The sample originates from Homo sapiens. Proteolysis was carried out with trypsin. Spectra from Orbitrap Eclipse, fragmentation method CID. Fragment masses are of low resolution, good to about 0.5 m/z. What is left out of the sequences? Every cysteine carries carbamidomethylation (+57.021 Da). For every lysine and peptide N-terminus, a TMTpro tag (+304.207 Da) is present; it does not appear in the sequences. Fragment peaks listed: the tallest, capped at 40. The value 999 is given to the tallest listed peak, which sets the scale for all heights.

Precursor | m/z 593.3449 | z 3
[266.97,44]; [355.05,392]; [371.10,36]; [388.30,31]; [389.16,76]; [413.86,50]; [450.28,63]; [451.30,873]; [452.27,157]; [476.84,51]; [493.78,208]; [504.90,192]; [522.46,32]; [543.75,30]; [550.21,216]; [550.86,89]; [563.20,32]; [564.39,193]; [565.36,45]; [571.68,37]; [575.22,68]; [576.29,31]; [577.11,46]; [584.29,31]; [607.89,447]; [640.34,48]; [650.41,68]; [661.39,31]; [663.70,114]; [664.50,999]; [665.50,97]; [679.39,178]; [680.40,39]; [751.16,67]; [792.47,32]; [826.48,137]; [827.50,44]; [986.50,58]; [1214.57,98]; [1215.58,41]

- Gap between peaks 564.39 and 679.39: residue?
  The gap equals 115.00 and corresponds to aspartate (D), which has a residue mass of 115.03.

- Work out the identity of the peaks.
    451.30 y1
  564.39 y2
  679.39 y3
  792.47 y4
  476.84 y5 2+
  663.70 y9 2+
  826.48 b5
  413.86 b5 2+
  986.50 b6
  493.78 b6 2+
  550.21 b7 2+
  1214.57 b8
  607.89 b8 2+
  664.50 b9 2+
  661.39 y3-H2O
  565.36 y2 iso1
  680.40 y3 iso1
  827.50 b5 iso1
  1215.58 b8 iso1

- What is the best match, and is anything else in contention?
  FFGGLCLDIK, very strong, 99%

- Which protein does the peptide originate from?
  Electrogenic sodium bicarbonate cotransporter 4 (SLC4A5, Q9BY07), residues 494 to 503.

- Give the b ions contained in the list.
  b5, b6, b7, b8 and b9.

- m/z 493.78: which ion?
  The annotation at m/z 493.78 is b6 2+, which stands for the first 6 residues (FFGGLC), charge 2+.

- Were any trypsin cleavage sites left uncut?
  There are none.